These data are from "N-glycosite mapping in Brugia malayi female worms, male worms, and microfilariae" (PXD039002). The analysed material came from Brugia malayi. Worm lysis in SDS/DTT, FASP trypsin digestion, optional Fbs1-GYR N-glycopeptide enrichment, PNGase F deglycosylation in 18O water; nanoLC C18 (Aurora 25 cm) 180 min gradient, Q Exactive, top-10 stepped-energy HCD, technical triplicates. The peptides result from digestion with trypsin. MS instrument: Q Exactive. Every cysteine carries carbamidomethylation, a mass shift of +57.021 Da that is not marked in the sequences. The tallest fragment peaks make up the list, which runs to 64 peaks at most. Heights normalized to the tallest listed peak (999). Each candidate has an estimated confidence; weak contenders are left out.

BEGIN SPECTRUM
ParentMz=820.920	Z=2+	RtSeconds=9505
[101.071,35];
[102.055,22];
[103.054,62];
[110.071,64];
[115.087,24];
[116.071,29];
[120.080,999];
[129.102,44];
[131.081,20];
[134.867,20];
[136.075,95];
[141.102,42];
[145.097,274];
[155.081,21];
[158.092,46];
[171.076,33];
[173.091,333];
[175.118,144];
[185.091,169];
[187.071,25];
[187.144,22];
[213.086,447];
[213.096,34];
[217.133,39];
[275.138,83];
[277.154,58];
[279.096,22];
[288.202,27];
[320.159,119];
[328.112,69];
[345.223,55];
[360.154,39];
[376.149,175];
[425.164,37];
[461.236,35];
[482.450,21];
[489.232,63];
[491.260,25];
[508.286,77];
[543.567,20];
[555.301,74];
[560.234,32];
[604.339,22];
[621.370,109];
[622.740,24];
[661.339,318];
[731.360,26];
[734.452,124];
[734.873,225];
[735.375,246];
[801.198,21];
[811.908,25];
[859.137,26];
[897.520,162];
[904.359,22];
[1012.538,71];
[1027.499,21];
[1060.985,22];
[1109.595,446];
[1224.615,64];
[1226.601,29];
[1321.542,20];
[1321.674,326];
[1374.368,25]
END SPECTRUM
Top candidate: TAFPDPDYLIYGLR 99%
Mods: none
Chemical formula: C78H113N17O22
Backbone bonds with an ion: 12 of 13
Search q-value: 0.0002
Precursor neutral mass: 1639.825 Da
Residues whose order the peaks leave open: T1-A2
What each peak is: [(175.12, "y1"), (288.20, "y2"), (345.22, "y3"), (508.29, "y4"), (621.37, "y5"), (734.45, "y6"), (897.52, "y7"), (1012.54, "y8"), (1109.60, "y9"), (555.30, "y9^2+"), (1224.62, "y10"), (1321.67, "y11"), (661.34, "y11^2+"), (734.87, "y12^2+"), (173.09, "b2"), (320.16, "b3"), (158.09, "y1-17"), (491.26, "y4-17"), (604.34, "y5-17"), (155.08, "b2-18"), (145.10, "a2"), (811.91, "precursor-18^2+"), (185.09, "int. PD-28"), (213.09, "int. PD"), (277.15, "int. YL"), (279.10, "int. DY"), (328.11, "int. DPD"), (360.15, "int. FPD"), (376.15, "int. PDY"), (425.16, "int. PDPD"), (489.23, "int. PDYL"), (120.08, "immonium F"), (136.08, "immonium Y"), (735.38, "y12^2+ M+1")]